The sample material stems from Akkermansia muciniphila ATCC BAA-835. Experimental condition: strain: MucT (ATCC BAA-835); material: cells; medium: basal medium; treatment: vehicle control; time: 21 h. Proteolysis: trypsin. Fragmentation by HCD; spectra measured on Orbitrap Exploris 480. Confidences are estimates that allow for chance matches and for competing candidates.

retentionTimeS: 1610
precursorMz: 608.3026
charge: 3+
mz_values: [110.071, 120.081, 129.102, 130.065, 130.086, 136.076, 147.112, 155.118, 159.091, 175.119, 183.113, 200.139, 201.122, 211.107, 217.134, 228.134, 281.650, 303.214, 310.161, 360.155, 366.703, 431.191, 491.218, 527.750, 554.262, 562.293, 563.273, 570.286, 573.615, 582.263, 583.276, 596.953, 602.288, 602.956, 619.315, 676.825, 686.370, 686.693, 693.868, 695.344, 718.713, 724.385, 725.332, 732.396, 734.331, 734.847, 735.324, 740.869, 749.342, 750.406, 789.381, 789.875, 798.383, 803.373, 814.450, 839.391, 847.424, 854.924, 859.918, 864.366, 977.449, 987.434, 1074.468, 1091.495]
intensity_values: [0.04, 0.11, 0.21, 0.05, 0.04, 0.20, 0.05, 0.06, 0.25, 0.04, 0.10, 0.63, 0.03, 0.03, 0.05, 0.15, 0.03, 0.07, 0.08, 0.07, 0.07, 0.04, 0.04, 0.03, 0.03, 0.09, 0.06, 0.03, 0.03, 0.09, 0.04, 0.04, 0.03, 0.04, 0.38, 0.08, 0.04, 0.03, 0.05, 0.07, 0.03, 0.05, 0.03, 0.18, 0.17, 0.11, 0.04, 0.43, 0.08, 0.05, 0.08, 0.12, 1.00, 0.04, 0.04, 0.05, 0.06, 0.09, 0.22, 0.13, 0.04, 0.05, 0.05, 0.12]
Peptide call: NLDGCRIGFDLGGSDRK
Estimated confidence: 0.99
Modifications: none; Theoretical neutral mass: 1821.8792 Da; Error: +3.7 ppm; Matched intensity: 60%; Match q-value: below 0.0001; Protein match: ROK family protein (Amuc_0590, B2UPF0); Organism: Akkermansia muciniphila; Residues whose order the peaks leave open: G4-F9, G13-D15
Assignments:
- 798.38: y15^2+
- 200.14: a2
- 740.87: y14^2+
- 619.32: y6
- 129.10: y1-H2O
- 732.40: y7
- 228.13: b2
- 1091.50: b10
- 789.88: y15-NH3^2+
- 120.08: immonium F
- 562.29: y5
- 854.92: y16^2+
- 310.16: y6^2+
- 789.38: y15-H2O^2+
- 366.70: y7^2+
- 303.21: y2
- 847.42: y8
- 147.11: y1
- 1074.47: b10-NH3
- 130.09: y1-NH3
- 570.29: y16^3+
- 211.11: b2-NH3
- 281.65: y5^2+